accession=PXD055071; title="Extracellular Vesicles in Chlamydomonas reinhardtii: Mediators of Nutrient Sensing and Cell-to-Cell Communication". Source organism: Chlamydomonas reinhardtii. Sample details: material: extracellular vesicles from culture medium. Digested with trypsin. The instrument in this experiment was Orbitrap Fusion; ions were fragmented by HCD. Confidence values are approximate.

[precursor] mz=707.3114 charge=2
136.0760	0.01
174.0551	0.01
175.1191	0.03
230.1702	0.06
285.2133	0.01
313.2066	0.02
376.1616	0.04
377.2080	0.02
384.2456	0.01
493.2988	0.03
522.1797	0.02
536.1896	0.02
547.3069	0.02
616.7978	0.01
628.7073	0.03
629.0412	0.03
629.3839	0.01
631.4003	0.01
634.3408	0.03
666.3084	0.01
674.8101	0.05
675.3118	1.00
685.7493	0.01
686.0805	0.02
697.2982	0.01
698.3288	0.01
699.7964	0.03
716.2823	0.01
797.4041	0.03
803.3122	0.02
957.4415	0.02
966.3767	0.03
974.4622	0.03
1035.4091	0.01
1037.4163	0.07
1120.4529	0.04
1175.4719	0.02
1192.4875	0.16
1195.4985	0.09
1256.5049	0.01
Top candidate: [+229.1629]-M[+15.9949]AYSYC[+57.0215]W[+31.9898]R
Confidence: 40%
Alternatives: none
Measured neutral mass: 1412.608 Da
Peak assignments:
136.0760  imm Y
175.1191  y1
230.1702  intact tag
376.1616  y2-NH3
377.2080  b1
384.2456  b2-CH4SO
536.1896  y3-NH3
547.3069  b3-CH4SO
634.3408  b4-CH4SO
675.3118  precursor-CH4SO++
716.2823  y4
797.4041  b5-CH4SO
803.3122  y5
966.3767  y6
1037.4163  y7